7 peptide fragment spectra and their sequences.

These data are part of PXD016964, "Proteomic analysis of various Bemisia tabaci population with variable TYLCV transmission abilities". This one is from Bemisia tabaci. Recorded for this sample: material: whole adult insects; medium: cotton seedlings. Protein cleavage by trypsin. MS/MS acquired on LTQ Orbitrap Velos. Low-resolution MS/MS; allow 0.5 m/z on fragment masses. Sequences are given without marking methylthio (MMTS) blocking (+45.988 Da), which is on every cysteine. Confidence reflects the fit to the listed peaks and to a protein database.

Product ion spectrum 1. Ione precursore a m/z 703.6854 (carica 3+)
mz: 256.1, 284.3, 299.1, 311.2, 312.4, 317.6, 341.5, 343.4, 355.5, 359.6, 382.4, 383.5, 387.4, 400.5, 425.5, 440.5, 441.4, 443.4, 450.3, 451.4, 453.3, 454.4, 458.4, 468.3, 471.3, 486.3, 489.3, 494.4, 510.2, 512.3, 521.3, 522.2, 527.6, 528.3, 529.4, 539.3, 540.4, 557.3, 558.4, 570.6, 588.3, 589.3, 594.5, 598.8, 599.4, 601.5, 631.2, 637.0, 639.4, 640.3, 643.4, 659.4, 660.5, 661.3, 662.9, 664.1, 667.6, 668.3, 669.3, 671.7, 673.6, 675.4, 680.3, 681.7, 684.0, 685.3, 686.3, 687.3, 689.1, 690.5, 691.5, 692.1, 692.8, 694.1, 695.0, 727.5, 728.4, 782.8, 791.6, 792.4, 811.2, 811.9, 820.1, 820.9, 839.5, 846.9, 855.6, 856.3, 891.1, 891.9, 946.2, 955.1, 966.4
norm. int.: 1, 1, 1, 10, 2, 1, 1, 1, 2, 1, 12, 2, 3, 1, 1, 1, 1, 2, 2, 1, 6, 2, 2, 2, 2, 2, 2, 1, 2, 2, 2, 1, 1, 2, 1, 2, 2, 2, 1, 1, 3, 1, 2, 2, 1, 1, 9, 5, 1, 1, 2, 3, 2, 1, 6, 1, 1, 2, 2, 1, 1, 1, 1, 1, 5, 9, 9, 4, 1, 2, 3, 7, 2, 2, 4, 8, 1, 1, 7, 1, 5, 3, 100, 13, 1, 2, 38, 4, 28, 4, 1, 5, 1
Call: EAQAAGQEQAAANQAQAPARK
ID confidence: very likely, 90%
Explained intensity: 51%
Bonds covered: 6 of 20
Labelled peaks: 820.1 = y_16^2+ or b_17^2+; 855.6 = y_17^2+; 891.1 = y_18^2+; 311.2 = b_3-H2O; 631.2 = y_19-H2O^3+; 727.5 = y_14^2+; 791.6 = y_15^2+; 662.9 = y_13^2+; 955.1 = y_19^2+

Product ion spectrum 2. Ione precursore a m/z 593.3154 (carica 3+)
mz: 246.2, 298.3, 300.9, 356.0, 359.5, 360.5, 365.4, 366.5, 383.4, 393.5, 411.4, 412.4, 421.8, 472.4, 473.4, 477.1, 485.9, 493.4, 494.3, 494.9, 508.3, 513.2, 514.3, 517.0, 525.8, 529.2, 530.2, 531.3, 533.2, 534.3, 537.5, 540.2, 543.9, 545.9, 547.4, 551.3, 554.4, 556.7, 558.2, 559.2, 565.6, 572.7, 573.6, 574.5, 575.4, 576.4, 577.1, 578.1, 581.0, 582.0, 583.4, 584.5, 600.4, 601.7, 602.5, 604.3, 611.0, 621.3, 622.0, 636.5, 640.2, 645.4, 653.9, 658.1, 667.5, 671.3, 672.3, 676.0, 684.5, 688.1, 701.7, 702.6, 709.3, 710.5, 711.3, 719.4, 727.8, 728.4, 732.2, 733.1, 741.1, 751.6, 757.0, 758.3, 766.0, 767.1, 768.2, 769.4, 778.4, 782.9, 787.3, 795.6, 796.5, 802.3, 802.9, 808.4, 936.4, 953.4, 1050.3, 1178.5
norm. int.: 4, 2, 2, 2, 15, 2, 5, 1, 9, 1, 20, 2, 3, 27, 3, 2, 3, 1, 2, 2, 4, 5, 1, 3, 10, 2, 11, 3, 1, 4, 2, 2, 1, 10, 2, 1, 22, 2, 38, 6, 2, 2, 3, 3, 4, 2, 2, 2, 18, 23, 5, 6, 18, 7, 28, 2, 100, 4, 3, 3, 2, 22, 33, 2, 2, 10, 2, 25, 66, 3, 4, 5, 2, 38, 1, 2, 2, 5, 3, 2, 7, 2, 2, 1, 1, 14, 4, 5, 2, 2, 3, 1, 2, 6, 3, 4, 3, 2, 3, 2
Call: [-17.0265]-QGELFLHQNQQLLAR
ID confidence: near certain, 99%
Explained intensity: 62%
Bonds covered: 11 of 14
Labelled peaks: 611.0 = y_10^2+; 684.5 = y_11^2+; 710.5 = b_12^2+ or y_6-H2O; 558.2 = b_5; 653.9 = b_11^2+; 472.4 = y_4; 554.4 = y_9^2+; 411.4 = b_4; 600.4 = y_5; 581.0 = b_10-H2O^2+; 359.5 = y_3; 767.1 = b_13^2+; 530.2 = a_5; 671.3 = b_6; 525.8 = b_9^2+; 741.1 = y_12^2+; 559.2 = b_5 13C; 728.4 = y_6; 808.4 = b_7; 246.2 = y_2; 485.9 = y_8^2+; 473.4 = y_4 13C; 421.8 = y_7^2+; 936.4 = b_8; 672.3 = b_6 13C; 298.3 = b_3; 412.4 = b_4 13C; 360.5 = y_3 13C

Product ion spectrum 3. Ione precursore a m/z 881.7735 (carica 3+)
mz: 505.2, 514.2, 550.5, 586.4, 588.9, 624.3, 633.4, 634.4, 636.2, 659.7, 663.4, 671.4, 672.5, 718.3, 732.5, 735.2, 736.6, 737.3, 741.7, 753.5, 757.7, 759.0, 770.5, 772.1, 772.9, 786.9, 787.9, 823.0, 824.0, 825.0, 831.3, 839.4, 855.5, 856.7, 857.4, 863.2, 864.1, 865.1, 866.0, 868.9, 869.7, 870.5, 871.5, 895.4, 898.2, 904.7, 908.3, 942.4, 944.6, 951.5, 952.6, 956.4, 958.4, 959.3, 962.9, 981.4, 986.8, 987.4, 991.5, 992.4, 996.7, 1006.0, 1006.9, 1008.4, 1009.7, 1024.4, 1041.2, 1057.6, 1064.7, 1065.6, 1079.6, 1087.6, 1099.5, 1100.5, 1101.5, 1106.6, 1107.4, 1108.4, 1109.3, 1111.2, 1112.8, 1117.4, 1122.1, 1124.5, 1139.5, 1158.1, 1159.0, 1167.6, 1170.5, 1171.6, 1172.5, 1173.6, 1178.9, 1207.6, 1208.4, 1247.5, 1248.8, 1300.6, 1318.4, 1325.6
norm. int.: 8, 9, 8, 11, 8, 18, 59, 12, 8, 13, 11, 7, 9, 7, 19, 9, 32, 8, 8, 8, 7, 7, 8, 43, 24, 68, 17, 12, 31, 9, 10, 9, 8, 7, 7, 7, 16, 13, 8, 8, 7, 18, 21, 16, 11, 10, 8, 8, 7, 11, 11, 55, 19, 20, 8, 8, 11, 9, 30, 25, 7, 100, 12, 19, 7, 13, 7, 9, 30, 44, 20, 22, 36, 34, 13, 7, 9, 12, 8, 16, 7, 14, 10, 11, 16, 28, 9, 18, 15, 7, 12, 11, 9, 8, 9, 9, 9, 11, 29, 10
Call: LEGPVAGNFYQAAWDEYVPILYK
ID confidence: very likely, 90%
Explained intensity: 25%
Bonds covered: 11 of 22
Labelled peaks: 1006.0 = b_18^2+; 633.4 = y_5; 956.4 = b_17^2+; 732.5 = y_6; 1167.6 = b_21^2+; 624.3 = b_7 or b_12^2+; 895.4 = y_7; 1111.2 = b_20^2+; 1139.5 = y_9; 1024.4 = y_8; 634.4 = y_5 13C; 1172.5 = y_20^2+; 1325.6 = y_10; 1247.5 = b_12; 588.9 = b_11^2+; 944.6 = y_15-H2O^2+

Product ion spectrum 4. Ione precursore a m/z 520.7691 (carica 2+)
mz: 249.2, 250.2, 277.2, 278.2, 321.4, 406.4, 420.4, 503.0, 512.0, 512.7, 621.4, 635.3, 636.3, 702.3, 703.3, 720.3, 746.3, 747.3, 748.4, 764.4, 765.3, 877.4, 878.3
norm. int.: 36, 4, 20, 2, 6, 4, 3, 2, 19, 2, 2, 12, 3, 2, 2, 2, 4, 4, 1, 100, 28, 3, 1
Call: YIENTVSSK
ID confidence: near certain, 99%
Explained intensity: 93%
Bonds covered: 4 of 8
Labelled peaks: 764.4 = y_7; 249.2 = a_2; 765.3 = y_7 13C; 277.2 = b_2; 512.0 = precursor-H2O^2+; 635.3 = y_6; 321.4 = y_3; 747.3 = y_7-NH3; 406.4 = b_3; 746.3 = y_7-H2O; 636.3 = y_6 13C; 420.4 = y_4; 720.3 = b_6; 621.4 = b_5; 748.4 = y_7-NH3 13C

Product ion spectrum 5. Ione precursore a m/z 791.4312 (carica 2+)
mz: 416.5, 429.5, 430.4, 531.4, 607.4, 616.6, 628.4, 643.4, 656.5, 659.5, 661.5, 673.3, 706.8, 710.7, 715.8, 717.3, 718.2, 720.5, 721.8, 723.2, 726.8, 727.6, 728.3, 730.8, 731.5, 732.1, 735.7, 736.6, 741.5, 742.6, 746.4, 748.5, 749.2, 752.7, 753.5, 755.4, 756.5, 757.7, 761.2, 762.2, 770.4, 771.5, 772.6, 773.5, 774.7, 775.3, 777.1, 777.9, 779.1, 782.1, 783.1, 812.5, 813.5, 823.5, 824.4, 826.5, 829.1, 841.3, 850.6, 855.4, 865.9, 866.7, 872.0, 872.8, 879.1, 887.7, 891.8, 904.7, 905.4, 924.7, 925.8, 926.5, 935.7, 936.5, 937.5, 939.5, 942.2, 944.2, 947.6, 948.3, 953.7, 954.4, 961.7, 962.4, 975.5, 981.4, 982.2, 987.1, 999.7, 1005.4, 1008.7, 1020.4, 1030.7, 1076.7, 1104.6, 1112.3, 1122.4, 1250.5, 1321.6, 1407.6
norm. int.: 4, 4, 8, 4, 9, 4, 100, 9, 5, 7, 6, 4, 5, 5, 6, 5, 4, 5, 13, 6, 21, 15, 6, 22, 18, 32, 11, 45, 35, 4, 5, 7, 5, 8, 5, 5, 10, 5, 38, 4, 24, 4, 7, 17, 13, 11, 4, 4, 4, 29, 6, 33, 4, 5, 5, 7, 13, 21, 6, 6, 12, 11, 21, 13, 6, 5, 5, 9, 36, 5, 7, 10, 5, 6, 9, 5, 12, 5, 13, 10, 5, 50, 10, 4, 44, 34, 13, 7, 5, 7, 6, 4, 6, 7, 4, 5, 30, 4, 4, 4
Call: IFAQFYALPDGAIR
ID confidence: very likely, 90%
Explained intensity: 33%
Bonds covered: 6 of 13
Labelled peaks: 628.4 = y_6; 954.4 = b_8; 975.5 = y_9; 741.5 = y_7; 812.5 = y_8; 1122.4 = y_10; 770.4 = b_6; 841.3 = b_7; 926.5 = a_8; 607.4 = b_5; 937.5 = b_8-NH3; 936.5 = b_8-H2O; 824.4 = b_7-NH3; 1104.6 = y_10-H2O; 771.5 = b_6 13C; 531.4 = y_5; 742.6 = y_7 13C

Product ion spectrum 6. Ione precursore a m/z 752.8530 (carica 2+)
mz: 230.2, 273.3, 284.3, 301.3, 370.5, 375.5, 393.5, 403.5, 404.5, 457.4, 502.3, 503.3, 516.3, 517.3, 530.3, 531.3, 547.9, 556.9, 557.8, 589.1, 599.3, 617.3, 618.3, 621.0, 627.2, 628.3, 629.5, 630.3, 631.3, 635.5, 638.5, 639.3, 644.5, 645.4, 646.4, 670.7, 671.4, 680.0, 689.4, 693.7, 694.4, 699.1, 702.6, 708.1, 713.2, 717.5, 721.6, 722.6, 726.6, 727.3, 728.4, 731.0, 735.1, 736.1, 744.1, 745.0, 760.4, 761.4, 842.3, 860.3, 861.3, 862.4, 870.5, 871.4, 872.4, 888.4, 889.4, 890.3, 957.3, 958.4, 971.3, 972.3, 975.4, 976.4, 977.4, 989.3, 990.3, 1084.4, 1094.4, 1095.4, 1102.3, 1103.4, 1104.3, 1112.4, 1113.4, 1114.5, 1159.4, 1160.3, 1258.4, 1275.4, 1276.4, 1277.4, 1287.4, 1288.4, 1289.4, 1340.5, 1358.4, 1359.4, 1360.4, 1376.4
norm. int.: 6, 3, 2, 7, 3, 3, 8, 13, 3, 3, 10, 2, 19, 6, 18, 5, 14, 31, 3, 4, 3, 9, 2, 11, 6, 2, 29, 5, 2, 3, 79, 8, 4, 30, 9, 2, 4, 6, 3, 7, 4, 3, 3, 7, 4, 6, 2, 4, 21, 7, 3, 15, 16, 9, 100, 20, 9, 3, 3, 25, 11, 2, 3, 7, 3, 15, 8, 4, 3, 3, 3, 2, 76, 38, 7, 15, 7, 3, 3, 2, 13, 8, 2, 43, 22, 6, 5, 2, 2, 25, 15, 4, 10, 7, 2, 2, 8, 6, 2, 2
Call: TQYHSQDELGQAK
ID confidence: near certain, 99%
Explained intensity: 74%
Bonds covered: 11 of 12
Labelled peaks: 744.1 = precursor-H2O^2+; 638.5 = y_11^2+; 975.4 = y_9; 1112.4 = y_10; 976.4 = y_9 13C; 556.9 = y_10^2+; 645.4 = y_6; 629.5 = y_11-H2O^2+; 1275.4 = y_11; 860.3 = b_7; 1113.4 = y_10 13C; 516.3 = y_5; 530.3 = b_4; 989.3 = b_8; 1276.4 = y_11 13C; 888.4 = y_8; 547.9 = y_10-H2O^2+; 1102.3 = b_9; 861.3 = b_7 13C; 502.3 = a_4; 1287.4 = b_11; 646.4 = y_6 13C; 760.4 = y_7; 617.3 = b_5; 889.4 = y_8 13C; 1103.4 = b_9 13C; 1358.4 = b_12; 990.3 = b_8 13C; 1288.4 = b_11 13C; 871.4 = y_8-NH3; 230.2 = b_2; 1359.4 = b_12 13C; 627.2 = y_6-H2O; 517.3 = y_5 13C; 1159.4 = b_10; 531.3 = b_4 13C; 761.4 = y_7 13C; 1094.4 = y_10-H2O; 971.3 = b_8-H2O; 842.3 = b_7-H2O; 872.4 = y_8-NH3 13C; 870.5 = y_8-H2O; 599.3 = b_5-H2O; 1084.4 = b_9-H2O; 618.3 = b_5 13C; 1160.3 = b_10 13C; 1340.5 = b_12-H2O

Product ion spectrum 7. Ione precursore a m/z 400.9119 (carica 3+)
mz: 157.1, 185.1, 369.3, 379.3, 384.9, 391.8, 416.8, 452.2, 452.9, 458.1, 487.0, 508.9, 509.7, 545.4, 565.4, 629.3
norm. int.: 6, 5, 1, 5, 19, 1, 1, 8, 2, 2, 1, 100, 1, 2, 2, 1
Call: AILASVEEIKK
ID confidence: very likely, 90%
Explained intensity: 76%
Bonds covered: 2 of 10
Labelled peaks: 508.9 = y_9^2+; 452.2 = y_8^2+; 157.1 = a_2; 185.1 = b_2